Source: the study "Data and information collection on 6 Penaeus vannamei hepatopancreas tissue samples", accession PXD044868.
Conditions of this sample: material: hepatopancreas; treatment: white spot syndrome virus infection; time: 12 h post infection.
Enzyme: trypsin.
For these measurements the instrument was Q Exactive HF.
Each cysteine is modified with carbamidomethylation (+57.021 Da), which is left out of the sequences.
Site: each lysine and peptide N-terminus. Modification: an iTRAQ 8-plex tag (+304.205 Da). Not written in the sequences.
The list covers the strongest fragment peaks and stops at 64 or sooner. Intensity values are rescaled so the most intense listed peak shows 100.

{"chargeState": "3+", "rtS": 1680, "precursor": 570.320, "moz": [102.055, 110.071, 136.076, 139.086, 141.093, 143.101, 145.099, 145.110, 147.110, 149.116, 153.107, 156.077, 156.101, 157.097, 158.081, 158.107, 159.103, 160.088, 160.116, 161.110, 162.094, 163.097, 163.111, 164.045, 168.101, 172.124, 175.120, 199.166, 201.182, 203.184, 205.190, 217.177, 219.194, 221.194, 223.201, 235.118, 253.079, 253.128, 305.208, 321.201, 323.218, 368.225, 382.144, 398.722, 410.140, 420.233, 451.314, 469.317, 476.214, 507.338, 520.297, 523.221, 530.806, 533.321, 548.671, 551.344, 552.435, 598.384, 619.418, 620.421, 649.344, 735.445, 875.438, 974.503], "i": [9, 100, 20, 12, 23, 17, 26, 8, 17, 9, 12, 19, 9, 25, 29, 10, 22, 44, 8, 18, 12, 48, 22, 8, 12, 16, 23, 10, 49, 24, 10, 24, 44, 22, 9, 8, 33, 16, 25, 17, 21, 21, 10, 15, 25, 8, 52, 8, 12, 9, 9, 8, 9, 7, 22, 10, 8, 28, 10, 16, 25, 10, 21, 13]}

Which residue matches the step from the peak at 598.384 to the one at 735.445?
The step is 137.061; histidine (H) has residue mass 137.059 and matches it.

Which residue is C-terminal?
Lysine, written K.

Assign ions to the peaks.
E immonium at 102.055 | H immonium at 110.071 | y3 2+ at 368.225 | y1 at 451.314 | b2 at 520.297 | y6 2+ at 530.806 | y2 at 598.384 | b3 at 649.344 | y3 at 735.445 | b5 at 875.438 | b6 at 974.503

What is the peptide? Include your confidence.
1. SQEPEVHFK (0.99)